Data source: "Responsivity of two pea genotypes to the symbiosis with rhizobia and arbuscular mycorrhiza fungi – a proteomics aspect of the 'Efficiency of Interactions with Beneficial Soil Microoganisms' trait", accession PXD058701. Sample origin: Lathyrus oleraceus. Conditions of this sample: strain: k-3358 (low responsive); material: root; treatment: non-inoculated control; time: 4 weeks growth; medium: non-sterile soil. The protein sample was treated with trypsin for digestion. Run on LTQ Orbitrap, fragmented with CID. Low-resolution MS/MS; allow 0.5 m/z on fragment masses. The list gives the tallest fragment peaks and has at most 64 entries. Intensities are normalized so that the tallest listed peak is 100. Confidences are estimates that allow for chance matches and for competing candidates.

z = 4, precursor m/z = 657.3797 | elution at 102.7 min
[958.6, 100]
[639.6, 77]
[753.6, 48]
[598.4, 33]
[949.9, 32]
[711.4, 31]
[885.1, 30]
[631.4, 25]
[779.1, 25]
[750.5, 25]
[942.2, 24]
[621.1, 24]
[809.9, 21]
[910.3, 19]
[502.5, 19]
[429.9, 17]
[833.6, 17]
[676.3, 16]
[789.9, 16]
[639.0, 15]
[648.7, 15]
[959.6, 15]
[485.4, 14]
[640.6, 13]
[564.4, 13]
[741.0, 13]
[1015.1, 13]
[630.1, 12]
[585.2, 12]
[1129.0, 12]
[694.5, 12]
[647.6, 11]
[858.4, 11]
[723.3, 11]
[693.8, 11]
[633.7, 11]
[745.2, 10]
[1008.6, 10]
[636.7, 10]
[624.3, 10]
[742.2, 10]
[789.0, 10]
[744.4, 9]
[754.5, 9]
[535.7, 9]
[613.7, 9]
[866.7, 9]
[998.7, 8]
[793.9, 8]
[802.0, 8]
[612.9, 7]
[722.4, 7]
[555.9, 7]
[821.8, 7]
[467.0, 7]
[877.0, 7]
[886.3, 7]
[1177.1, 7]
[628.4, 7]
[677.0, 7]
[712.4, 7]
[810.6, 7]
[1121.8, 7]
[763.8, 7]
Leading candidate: KLQDILPSIIHQLGPDNLENLKK
How sure: near certain
PTMs: none
Chemical formula: C118H200N32O35
Calculated monoisotopic mass: 2625.4854 Da
Precursor error: +1.6 ppm
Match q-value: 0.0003
Precursor neutral mass: 2625.490 Da
Peak identities: y7++ = 429.9, b4 or y4-NH3 = 485.4, y4 = 502.5, y10++ = 564.4, b5 = 598.4, y11++ or b11-H2O++ = 621.1, b11++ = 630.1, y5 = 631.4, y17+++ = 639.6, b6 = 711.4, b6 isotope = 712.4, y6 = 744.4, b13++ = 750.5, y13++ = 753.6, b14++ = 779.1, y14++ = 809.9, y7 = 858.4, y15++ = 866.7, b16++ = 885.1, y16++ = 910.3, b17++ = 942.2, y17++ = 958.6, b18++ = 998.7, b9 = 1008.6, y18++ = 1015.1, b10 = 1121.8, b21++ = 1177.1